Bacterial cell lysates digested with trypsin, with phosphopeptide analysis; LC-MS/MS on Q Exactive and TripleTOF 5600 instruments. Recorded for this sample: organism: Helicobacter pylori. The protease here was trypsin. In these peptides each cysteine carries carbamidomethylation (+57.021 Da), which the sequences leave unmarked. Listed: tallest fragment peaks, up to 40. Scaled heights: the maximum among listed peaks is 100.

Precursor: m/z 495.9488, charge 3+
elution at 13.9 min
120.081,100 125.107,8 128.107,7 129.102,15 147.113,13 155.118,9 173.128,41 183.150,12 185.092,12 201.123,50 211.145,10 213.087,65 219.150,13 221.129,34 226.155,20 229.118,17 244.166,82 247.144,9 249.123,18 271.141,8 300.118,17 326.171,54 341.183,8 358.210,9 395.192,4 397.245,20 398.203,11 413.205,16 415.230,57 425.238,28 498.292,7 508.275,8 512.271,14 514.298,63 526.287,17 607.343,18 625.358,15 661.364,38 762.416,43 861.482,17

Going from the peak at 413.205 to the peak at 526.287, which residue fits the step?
The interval measures 113.082 and matches leucine or isoleucine (L/I), residue mass 113.084.

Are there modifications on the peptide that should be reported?
No, none to report.

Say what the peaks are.
120.081: imm(F), 244.166: y2, 213.087: int PD, 514.298: y5, 415.230: y4, 326.171: int PDL, 201.123: b2, 762.416: y7, 173.128: a2, 661.364: y6, 221.129: int TF-CO, 425.238: int PDLV, 226.155: y2-H2O, 607.343: b6-H2O, 249.123: int TF, 861.482: y8, 300.118: int SPD, 229.118: int DL, 526.287: b5, 413.205: b4, 625.358: b6, 129.102: y1-H2O, 147.113: y1, 219.150: int FV-CO, 185.092: int SP, 398.203: y4-NH3, 247.144: int FV, 358.210: y3, 508.275: b5-H2O, 341.183: y3-NH3, 271.141: int VGN, 498.292: a5, 395.192: b4-H2O

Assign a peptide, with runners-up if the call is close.
LSPDLVVTFVGNPK
Chance of being right: 0.99

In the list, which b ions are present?
b2, b4, b5 and b6.

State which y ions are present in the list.
y1, y2, y3, y4, y5, y6, y7 and y8.